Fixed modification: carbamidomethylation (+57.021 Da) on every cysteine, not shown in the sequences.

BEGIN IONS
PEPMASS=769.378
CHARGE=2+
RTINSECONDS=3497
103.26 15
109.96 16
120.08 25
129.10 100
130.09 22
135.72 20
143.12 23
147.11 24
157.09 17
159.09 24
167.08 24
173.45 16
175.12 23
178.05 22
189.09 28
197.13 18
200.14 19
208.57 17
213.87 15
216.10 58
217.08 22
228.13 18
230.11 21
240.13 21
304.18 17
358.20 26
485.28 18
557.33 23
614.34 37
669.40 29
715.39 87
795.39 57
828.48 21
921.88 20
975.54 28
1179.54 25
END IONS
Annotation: 147.11 -> y1; 557.33 -> y5; 614.34 -> y6; 715.39 -> y7; 358.20 -> y7^2; 828.48 -> y8; 975.54 -> y9; 217.08 -> b2; 129.10 -> y1-H2O; 130.09 -> y1-NH3; 189.09 -> a2; 120.08 -> imm(F)
Likeliest peptide: DTSQMFITGPDVVK (prob. 99%)
Chemical formula: C67H108N16O23S
Theoretical neutral mass: 1536.7494 Da
From protein: Carboxyl transferase (SCO5535, O86517)
Neutral mass: 1536.741 Da
Order taken from the database: D1-T2, S3-M5, P10-V13

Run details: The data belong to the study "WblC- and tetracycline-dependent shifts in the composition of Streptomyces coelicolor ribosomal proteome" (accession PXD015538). The sample under study is from Streptomyces coelicolor A3(2). Sample conditions: strain: A3(2); material: 70S ribosome fraction; genotype: wild type; treatment: untreated. The protease used was trypsin. Peptides were fragmented with HCD and the spectra were recorded on Q Exactive.